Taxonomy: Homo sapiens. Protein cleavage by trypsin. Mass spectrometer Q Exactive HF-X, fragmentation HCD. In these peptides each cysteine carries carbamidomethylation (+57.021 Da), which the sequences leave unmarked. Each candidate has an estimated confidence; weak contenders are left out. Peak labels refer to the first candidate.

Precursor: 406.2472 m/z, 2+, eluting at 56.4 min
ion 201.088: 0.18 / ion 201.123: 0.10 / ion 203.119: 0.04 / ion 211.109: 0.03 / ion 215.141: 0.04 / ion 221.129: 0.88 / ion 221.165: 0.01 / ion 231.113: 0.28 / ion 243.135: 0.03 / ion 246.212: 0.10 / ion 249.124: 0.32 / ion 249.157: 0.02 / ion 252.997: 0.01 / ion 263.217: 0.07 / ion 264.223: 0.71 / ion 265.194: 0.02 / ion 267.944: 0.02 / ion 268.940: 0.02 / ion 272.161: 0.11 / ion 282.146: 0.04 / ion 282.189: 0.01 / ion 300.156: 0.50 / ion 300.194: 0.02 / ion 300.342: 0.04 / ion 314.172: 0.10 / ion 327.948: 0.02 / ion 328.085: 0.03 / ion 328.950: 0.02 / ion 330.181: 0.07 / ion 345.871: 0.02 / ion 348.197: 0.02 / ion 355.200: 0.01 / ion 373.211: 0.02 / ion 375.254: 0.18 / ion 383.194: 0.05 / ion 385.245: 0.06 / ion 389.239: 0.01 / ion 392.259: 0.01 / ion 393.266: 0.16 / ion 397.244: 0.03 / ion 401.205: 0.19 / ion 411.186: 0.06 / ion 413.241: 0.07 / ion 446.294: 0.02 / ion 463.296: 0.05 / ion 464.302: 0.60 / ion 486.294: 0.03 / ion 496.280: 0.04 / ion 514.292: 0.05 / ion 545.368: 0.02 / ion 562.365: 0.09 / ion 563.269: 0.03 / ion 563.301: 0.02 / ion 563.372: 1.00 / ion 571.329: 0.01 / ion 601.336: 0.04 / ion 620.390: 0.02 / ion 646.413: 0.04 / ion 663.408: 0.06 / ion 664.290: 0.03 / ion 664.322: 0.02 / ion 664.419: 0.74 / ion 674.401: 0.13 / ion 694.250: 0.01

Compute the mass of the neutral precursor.
810.480 Da = 2 × (m/z − 1.00728).

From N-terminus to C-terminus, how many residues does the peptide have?
It contains 7 residues.

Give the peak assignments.
264.223: y2 +LK(+4.03), 393.266: y3 +E, 464.302: y4 +A, 563.372: y5 +V, 282.189: y5++, 664.419: y6 +T, 249.124: b2 +FT, 246.212: y2-H2O, 375.254: y3-H2O, 446.294: y4-H2O, 646.413: y6-H2O, 231.113: b2-H2O, 330.181: b3-H2O, 221.129: a2, 397.244: p-H2O++, 201.088: internal-AE, 201.123: internal-TV, 215.141: internal-EL-CO, 243.135: internal-EL, 272.161: internal-TVA, 282.146: internal-VAE-H2O, 300.156: internal-VAE, 314.172: internal-AEL, 401.205: internal-TVAE, 413.241: internal-VAEL

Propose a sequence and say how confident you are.
FTVAELK(+4.03)
Posterior probability: 0.99
Runners-up: nothing close

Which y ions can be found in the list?
y2, y3, y4, y5 and y6.

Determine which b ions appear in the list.
b2.

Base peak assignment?
That peak, m/z 563.372, is y5: the last 5 residues (VAELK), charge 1+.

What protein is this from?
Splicing factor 3B subunit 2 (SF3B2, Q13435), residues 460 to 466.